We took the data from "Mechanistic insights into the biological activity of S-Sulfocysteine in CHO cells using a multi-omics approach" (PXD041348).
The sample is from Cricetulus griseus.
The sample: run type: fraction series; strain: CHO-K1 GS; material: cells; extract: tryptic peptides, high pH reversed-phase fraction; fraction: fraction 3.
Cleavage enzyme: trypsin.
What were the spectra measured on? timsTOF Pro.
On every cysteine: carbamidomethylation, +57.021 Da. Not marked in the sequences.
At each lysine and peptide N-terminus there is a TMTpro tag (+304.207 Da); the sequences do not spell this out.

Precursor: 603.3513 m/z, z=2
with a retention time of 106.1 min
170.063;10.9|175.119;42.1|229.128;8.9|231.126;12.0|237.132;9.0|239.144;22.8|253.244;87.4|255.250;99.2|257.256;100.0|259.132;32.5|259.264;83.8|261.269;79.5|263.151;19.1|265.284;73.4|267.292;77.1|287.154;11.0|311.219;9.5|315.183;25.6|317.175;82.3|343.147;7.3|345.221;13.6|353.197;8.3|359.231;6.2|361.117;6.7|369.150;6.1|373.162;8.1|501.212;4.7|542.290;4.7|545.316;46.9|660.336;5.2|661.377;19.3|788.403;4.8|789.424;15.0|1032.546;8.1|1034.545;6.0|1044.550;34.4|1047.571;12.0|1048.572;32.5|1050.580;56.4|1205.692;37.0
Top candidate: LQDWALR (90%)
Modified residues: only the fixed ones
Chemical formula: C49[13C]7H89N13[15N]2O14
Error: -0.7 ppm
Share of listed intensity explained: 13%
Measured neutral mass: 1204.688 Da
Matched peaks:
  545.32 y4
  175.12 y1
  1205.69 p
  661.38 b3
  359.23 y3
  660.34 y5
  788.40 y6